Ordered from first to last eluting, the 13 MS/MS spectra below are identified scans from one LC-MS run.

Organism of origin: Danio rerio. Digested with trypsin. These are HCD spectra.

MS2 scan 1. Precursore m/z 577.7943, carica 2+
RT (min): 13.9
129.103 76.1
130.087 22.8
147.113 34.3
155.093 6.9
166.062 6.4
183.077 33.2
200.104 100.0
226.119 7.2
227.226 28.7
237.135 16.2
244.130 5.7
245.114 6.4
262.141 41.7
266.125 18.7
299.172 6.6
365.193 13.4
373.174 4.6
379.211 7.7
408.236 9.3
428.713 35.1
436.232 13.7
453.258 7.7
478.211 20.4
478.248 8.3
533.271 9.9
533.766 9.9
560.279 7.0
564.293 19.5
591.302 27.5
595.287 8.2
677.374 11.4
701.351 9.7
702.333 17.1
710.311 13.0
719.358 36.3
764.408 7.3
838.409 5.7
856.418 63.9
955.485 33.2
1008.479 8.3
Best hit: AQVHQLSEDK
Reliability: 0.99
Close rivals: none found
Precursor error: +1.1 ppm
Taxon: Danio rerio
Ion assignments:
* 129.10 = y1-H2O
* 130.09 = y1-NH3
* 147.11 = y1
* 183.08 = b2-NH3
* 200.10 = b2
* 237.14 = int(VH)
* 244.13 = y2-H2O
* 245.11 = y2-NH3
* 262.14 = y2
* 266.13 = int(HQ)
* 299.17 = b3
* 365.19 = int(QVH)
* 373.17 = y3-H2O
* 379.21 = int(HQL)
* 408.24 = a4
* 428.71 = y7++
* 436.23 = b4
* 478.21 = y4
* 478.25 = y8++
* 533.27 = y9-H2O++
* 533.77 = y9-NH3++
* 564.29 = b5
* 591.30 = y5
* 677.37 = b6
* 701.35 = y6-H2O
* 702.33 = y6-NH3
* 719.36 = y6
* 764.41 = b7
* 838.41 = y7-H2O
* 856.42 = y7
* 955.49 = y8
* 1008.48 = b9

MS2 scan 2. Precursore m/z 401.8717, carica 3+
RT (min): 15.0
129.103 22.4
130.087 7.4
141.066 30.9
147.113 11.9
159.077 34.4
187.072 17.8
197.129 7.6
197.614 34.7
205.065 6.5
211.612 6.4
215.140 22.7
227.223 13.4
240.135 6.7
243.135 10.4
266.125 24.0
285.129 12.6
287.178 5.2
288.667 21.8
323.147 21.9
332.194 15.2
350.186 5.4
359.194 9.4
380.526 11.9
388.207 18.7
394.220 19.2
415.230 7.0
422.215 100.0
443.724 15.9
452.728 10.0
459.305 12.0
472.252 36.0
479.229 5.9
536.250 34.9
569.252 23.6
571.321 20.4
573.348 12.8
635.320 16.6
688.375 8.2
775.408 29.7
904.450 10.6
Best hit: GELESDNGVRK
Reliability: 0.99
Close rivals: none found
Precursor error: +3.4 ppm
Taxon: Danio rerio
Ion assignments:
* 129.10 = y1-H2O
* 130.09 = y1-NH3
* 147.11 = y1
* 159.08 = a2
* 187.07 = b2
* 287.18 = y5++
* 388.21 = y7++
* 443.72 = y8-H2O++
* 452.73 = y8++
* 459.31 = y4
* 573.35 = y5
* 688.38 = y6
* 775.41 = y7
* 904.45 = y8

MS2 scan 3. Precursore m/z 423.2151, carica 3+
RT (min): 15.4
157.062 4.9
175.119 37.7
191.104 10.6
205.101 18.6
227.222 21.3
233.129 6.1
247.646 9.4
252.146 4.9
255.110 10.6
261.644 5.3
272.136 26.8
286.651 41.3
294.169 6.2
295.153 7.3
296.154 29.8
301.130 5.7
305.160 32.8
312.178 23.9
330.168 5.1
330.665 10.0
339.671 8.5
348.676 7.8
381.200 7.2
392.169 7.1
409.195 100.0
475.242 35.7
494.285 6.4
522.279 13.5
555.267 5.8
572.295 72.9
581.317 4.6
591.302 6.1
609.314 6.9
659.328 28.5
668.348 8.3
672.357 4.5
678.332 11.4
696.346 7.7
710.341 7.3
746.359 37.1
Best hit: DRHISSPYHR
Reliability: 0.99
Close rivals: none found
Precursor error: +1.3 ppm
Taxon: Danio rerio
Ion assignments:
* 175.12 = y1
* 205.10 = b3++
* 255.11 = b2-NH3
* 261.64 = b4++
* 272.14 = b2
* 286.65 = y4++
* 294.17 = y2-H2O
* 295.15 = y2-NH3
* 296.15 = b5-H2O++
* 301.13 = int(YH)
* 305.16 = b5++
* 312.18 = y2
* 330.17 = y5++
* 339.67 = b6-H2O++
* 348.68 = b6++
* 381.20 = a3
* 392.17 = b3-NH3
* 409.20 = b3
* 475.24 = y3
* 494.29 = a4
* 522.28 = b4
* 555.27 = y4-NH3
* 572.30 = y4
* 581.32 = a5
* 591.30 = b5-H2O
* 609.31 = b5
* 659.33 = y5
* 668.35 = a6
* 678.33 = b6-H2O
* 696.35 = b6
* 746.36 = y6

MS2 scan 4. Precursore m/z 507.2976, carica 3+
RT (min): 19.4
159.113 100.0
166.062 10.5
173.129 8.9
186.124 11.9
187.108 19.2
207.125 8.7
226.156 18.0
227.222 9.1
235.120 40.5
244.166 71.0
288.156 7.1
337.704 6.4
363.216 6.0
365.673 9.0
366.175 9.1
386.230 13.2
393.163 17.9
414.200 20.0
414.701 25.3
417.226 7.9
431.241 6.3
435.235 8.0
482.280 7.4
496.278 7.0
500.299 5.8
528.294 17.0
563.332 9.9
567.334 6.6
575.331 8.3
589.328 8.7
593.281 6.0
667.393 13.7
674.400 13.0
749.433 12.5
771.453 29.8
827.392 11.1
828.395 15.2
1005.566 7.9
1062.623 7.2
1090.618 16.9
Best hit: SVTVKPHPPPHVPK
Reliability: 0.99
Close rivals: none found
Precursor error: +2.6 ppm
Taxon: Danio rerio
Ion assignments:
* 159.11 = a2
* 187.11 = b2
* 207.13 = int(PH-CO)
* 226.16 = y2-H2O
* 235.12 = int(PH)
* 244.17 = y2
* 288.16 = b3
* 337.70 = y6++
* 363.22 = int(KPH)
* 386.23 = y7++
* 431.24 = int(PPHV)
* 528.29 = int(PPPHV)
* 567.33 = y10++
* 589.33 = b11++
* 667.39 = y12++
* 674.40 = y6
* 749.43 = b7
* 771.45 = y7
* 1005.57 = y9

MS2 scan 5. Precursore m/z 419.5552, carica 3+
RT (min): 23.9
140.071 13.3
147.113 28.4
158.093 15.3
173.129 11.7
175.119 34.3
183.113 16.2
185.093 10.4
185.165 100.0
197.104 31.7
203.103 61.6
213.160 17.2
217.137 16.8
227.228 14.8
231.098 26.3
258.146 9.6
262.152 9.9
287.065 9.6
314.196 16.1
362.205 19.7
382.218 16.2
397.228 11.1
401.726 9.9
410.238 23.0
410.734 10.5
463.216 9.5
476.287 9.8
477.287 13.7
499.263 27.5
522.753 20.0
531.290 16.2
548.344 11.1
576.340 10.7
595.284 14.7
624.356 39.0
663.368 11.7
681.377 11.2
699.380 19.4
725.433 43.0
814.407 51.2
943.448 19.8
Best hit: LVTEDSLHSQK
Reliability: 0.99
Close rivals: none found
Precursor error: +2.3 ppm
Taxon: Danio rerio
Ion assignments:
* 147.11 = y1
* 185.17 = a2
* 213.16 = b2
* 258.15 = y2-NH3
* 362.21 = y3
* 499.26 = y4
* 522.75 = y9++
* 699.38 = y6
* 814.41 = y7
* 943.45 = y8

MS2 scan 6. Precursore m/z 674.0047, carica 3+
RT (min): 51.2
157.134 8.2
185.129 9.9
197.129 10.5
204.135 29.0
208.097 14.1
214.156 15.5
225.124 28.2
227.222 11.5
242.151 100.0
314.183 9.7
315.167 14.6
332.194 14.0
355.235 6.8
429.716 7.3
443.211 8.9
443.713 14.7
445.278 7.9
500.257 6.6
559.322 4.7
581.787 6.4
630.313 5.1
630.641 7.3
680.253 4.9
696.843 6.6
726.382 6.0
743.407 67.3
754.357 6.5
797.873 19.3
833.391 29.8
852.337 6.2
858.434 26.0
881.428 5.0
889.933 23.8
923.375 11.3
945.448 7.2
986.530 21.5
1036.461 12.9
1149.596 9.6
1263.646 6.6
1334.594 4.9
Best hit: LQIASDENYKDPSNLQGK
Reliability: 0.99
Close rivals: none found
Precursor error: +0.7 ppm
Taxon: Danio rerio
Ion assignments:
* 157.13 = int(IA-CO)
* 185.13 = int(IA)
* 204.14 = y2
* 214.16 = a2
* 225.12 = b2-NH3
* 242.15 = b2
* 314.18 = y3-H2O
* 315.17 = y3-NH3
* 332.19 = y3
* 355.24 = b3
* 429.72 = y8++
* 445.28 = y4
* 559.32 = y5
* 581.79 = b10++
* 696.84 = y12++
* 726.38 = y7-NH3
* 743.41 = y7
* 754.36 = y13++
* 797.87 = y14++
* 833.39 = y15++
* 858.43 = y8
* 881.43 = y16-NH3++
* 889.93 = y16++
* 945.45 = y17-NH3++
* 986.53 = y9
* 1149.60 = y10
* 1263.65 = y11

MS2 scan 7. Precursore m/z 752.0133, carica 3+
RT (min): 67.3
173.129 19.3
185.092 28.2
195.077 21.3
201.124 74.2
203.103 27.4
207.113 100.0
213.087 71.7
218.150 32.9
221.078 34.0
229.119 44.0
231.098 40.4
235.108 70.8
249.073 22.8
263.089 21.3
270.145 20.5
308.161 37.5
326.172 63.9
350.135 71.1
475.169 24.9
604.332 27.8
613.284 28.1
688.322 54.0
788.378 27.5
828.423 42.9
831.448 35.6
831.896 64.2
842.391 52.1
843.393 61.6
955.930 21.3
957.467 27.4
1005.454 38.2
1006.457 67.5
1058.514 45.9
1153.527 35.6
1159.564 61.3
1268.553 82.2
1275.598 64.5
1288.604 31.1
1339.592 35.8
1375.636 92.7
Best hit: ETIC[+45.9877]VSSISETTESHSADIAK
Reliability: 0.90
Close rivals: none found
Taxon: Danio rerio
Ion assignments:
* 201.12 = y2-NH3
* 203.10 = a2
* 213.09 = b2-H2O
* 218.15 = y2
* 221.08 = int(C[+45.9877]V-CO)
* 229.12 = int(DI)
* 231.10 = b2
* 249.07 = int(C[+45.9877]V)
* 263.09 = int(IC[+45.9877])
* 326.17 = b3-H2O
* 475.17 = b4-H2O
* 604.33 = y6
* 688.32 = y13++
* 788.38 = y15++
* 828.42 = y8
* 831.90 = y16++
* 955.93 = y18++
* 957.47 = y9
* 1058.51 = y10
* 1159.56 = y11
* 1288.60 = y12
* 1375.64 = y13

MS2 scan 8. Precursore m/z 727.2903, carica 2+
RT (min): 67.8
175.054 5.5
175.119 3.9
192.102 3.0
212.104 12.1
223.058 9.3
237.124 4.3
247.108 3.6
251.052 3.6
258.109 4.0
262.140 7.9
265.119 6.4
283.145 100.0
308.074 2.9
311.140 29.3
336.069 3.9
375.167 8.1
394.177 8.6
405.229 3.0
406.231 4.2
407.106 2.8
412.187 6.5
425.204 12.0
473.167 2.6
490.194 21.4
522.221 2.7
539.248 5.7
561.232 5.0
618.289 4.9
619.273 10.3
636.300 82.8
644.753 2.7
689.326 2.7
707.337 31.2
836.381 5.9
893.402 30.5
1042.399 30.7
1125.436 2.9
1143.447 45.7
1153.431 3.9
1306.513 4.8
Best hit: FYTC[+45.9877]GEAPNYDK
Reliability: 0.90
Close rivals: none found
Taxon: Danio rerio
Ion assignments:
* 212.10 = int(PN)
* 223.06 = int(TC[+45.9877]-CO)
* 237.12 = int(YT-CO)
* 247.11 = int(YT-H2O)
* 251.05 = int(TC[+45.9877])
* 258.11 = int(GEA)
* 262.14 = y2
* 265.12 = int(YT)
* 283.15 = a2
* 308.07 = int(TC[+45.9877]G)
* 311.14 = b2
* 336.07 = int(C[+45.9877]GE)
* 375.17 = int(PNY)
* 394.18 = b3-H2O
* 407.11 = int(C[+45.9877]GEA)
* 412.19 = b3
* 425.20 = y3
* 490.19 = int(PNYD)
* 522.22 = y4-NH3
* 539.25 = y4
* 618.29 = y5-H2O
* 619.27 = y5-NH3
* 636.30 = y5
* 644.75 = y11-H2O++
* 689.33 = y6-H2O
* 707.34 = y6
* 836.38 = y7
* 893.40 = y8
* 1042.40 = y9
* 1125.44 = y10-H2O
* 1143.45 = y10
* 1306.51 = y11

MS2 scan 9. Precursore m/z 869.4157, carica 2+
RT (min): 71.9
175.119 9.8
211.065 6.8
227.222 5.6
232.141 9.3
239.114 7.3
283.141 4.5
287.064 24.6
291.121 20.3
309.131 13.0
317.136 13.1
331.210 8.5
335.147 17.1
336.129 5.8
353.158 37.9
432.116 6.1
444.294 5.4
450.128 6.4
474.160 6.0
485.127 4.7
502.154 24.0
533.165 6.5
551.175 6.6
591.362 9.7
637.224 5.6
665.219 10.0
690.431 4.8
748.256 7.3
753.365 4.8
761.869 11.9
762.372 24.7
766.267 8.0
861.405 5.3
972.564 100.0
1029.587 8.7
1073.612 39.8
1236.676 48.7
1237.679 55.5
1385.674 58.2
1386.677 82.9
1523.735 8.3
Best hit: NTHC[+45.9877]YTPNAVFIVGR
Reliability: 0.90
Close rivals: none found
Ion assignments:
* 175.12 = y1
* 232.14 = y2
* 239.11 = int(TH)
* 283.14 = int(PNA)
* 287.06 = int(HC[+45.9877])
* 331.21 = y3
* 335.15 = b3-H2O
* 336.13 = b3-NH3
* 353.16 = b3
* 444.29 = y4
* 450.13 = int(HC[+45.9877]Y)
* 474.16 = a4
* 485.13 = b4-NH3
* 502.15 = b4
* 551.18 = int(THC[+45.9877]Y)
* 591.36 = y5
* 637.22 = a5
* 665.22 = b5
* 690.43 = y6
* 748.26 = b6-H2O
* 761.87 = y13++
* 766.27 = b6
* 972.56 = y9
* 1073.61 = y10
* 1236.68 = y11
* 1237.68 = y11 13C
* 1385.67 = y12
* 1386.68 = y12 13C

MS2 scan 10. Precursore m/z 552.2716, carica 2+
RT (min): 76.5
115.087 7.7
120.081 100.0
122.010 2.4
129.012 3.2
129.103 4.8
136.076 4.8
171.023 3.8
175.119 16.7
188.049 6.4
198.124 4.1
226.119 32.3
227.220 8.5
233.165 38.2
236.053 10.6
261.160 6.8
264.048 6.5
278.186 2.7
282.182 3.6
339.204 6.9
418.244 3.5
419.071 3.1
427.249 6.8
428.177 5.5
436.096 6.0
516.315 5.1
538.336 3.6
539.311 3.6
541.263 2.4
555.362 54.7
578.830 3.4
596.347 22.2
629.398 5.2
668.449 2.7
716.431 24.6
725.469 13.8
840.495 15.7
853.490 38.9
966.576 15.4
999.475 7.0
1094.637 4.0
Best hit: NC[+45.9877]DGIPALVR
Reliability: 0.90
Close rivals: none found
Taxon: Danio rerio
Ion assignments:
* 175.12 = y1
* 236.05 = a2
* 264.05 = b2
* 278.19 = y5++
* 282.18 = int(IPA)
* 339.20 = int(GIPA)
* 419.07 = b4-NH3
* 436.10 = b4
* 538.34 = y5-NH3
* 555.36 = y5
* 668.45 = y6
* 725.47 = y7
* 840.50 = y8
Apparently also in the isolation window: FLSDPQIHSILVER (3+), giving b2 261.16, y4 516.32, y5 629.40, y6 716.43, y7 853.49, y8 966.58, y9 1094.64

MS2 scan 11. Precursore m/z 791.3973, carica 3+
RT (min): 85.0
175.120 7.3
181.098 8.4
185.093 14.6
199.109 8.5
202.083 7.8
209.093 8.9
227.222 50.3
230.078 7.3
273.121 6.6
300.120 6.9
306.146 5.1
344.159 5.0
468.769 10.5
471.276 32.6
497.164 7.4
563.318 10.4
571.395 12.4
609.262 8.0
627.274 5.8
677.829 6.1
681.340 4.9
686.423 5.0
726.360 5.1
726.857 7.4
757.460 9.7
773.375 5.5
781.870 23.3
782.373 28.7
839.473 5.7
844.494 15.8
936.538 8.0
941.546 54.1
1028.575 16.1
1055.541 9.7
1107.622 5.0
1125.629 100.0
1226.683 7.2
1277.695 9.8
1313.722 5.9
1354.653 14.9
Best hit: GGDNSTIAASNASTPSPSADLLGLR
Reliability: 0.90
Close rivals: none found
Precursor error: +3.6 ppm
Taxon: Danio rerio
Ion assignments:
* 175.12 = y1
* 181.10 = int(TP-H2O)
* 185.09 = int(PS)
* 199.11 = int(TP)
* 202.08 = a3
* 230.08 = b3
* 273.12 = int(ASN)
* 344.16 = int(AASN)
* 471.28 = y9++
* 563.32 = y11++
* 571.40 = y5
* 627.27 = b7-H2O
* 686.42 = y6
* 757.46 = y7
* 844.49 = y8
* 941.55 = y9
* 1028.58 = y10
* 1107.62 = y11-H2O
* 1125.63 = y11
* 1226.68 = y12
* 1313.72 = y13

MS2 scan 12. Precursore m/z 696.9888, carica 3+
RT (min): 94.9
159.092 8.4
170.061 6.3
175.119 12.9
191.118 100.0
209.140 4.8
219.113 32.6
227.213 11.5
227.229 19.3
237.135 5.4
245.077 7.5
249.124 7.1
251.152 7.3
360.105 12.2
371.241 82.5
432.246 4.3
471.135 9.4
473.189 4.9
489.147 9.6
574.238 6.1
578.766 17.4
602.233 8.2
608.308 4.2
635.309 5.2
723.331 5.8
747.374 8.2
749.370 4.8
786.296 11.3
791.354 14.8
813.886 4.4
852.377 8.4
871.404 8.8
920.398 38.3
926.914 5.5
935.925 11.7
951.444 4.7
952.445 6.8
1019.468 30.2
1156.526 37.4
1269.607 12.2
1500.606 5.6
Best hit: AFEDEDIIHVEGC[+45.9877]VDPVR
Reliability: 0.90
Close rivals: none found
Taxon: Danio rerio
Ion assignments:
* 175.12 = y1
* 191.12 = a2
* 209.14 = int(HV-CO)
* 219.11 = b2
* 237.14 = int(HV)
* 245.08 = int(ED)
* 251.15 = int(IH)
* 360.11 = int(DED)
* 371.24 = y3
* 473.19 = int(DEDI)
* 489.15 = int(EDED)
* 578.77 = y10++
* 635.31 = y11++
* 749.37 = y13++
* 791.35 = y7
* 813.89 = y14++
* 871.40 = y15++
* 920.40 = y8
* 926.91 = y16-H2O++
* 935.93 = y16++
* 1019.47 = y9
* 1156.53 = y10
* 1269.61 = y11

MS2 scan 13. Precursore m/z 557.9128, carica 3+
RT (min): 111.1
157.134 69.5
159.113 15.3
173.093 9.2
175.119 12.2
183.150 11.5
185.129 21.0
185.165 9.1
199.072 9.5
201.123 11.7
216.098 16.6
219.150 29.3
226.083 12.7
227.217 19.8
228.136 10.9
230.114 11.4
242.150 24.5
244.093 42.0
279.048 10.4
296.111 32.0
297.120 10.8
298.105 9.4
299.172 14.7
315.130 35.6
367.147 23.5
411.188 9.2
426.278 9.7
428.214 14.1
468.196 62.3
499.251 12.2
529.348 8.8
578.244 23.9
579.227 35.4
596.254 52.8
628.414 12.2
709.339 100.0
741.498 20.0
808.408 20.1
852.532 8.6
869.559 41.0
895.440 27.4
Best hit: ALNEAC[+45.9877]ESVIQTAC[+45.9877]K
Reliability: 0.90
Close rivals: none found
Ion assignments:
* 157.13 = a2
* 173.09 = int(TA)
* 185.13 = b2
* 216.10 = int(NE-CO)
* 226.08 = int(NE-H2O)
* 228.14 = int(LN)
* 230.11 = int(QT)
* 242.15 = int(IQ)
* 244.09 = int(NE)
* 279.05 = int(C[+45.9877]E)
* 296.11 = y2
* 297.12 = int(NEA-H2O)
* 299.17 = b3
* 315.13 = int(NEA)
* 367.15 = y3
* 411.19 = b4-NH3
* 428.21 = b4
* 468.20 = y4
* 499.25 = b5
* 578.24 = y5-H2O
* 579.23 = y5-NH3
* 596.25 = y5
* 709.34 = y6
* 808.41 = y7
* 895.44 = y8